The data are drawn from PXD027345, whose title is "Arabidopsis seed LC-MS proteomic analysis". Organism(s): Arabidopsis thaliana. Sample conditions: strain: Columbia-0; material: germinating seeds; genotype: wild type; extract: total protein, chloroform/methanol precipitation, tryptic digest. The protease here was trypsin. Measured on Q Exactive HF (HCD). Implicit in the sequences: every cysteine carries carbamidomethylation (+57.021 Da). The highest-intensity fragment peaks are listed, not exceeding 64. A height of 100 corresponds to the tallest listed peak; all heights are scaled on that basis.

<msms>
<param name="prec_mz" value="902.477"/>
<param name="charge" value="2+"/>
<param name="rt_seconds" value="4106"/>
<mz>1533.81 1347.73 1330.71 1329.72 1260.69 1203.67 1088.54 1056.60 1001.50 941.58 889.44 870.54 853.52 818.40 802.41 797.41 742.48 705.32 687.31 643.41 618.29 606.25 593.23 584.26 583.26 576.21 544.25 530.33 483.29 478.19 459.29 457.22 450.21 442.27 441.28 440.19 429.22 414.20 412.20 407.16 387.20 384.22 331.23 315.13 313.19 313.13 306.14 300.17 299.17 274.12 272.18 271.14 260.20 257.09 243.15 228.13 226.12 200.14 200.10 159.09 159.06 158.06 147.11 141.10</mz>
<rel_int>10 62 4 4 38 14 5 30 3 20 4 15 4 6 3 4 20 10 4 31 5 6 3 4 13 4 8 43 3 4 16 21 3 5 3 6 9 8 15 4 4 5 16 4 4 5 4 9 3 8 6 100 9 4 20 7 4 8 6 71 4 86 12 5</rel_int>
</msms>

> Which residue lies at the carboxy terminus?
K, lysine.

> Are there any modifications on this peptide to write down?
Yes, list carbamylation on the N-terminus.

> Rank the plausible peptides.
[Carbamyl]-NLWSGFDAQVIAQALK (90%)

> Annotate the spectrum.
147.11: y1; 158.06: b1; 159.06: b1+i; 159.09: W immonium; 200.10: AQ internal; 200.14: QV-28 internal; 228.13: QV internal; 243.15: a2; 260.20: y2; 271.14: b2; 272.18: LW-28 internal; 274.12: WS internal; 299.17: AQV internal; 300.17: LW internal; 313.19: IAQ internal; 315.13: DAQ internal; 331.23: y3; 384.22: IAQA internal; 387.20: LWS internal; 407.16: SGFD internal; 429.22: a3; 440.19: b3-17; 441.28: y4-18; 442.27: y4-17; 457.22: b3; 459.29: y4; 530.33: y5; 544.25: b4; 583.26: b5-18; 643.41: y6; 742.48: y7; 853.52: y8-17; 870.54: y8; 941.58: y9; 1056.60: y10; 1203.67: y11; 1260.69: y12; 1329.72: y13-18; 1330.71: y13-18+i; 1347.73: y13; 1533.81: y14

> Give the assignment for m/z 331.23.
Identity of m/z 331.23: y3 - the last 3 residues (ALK), charge 1+.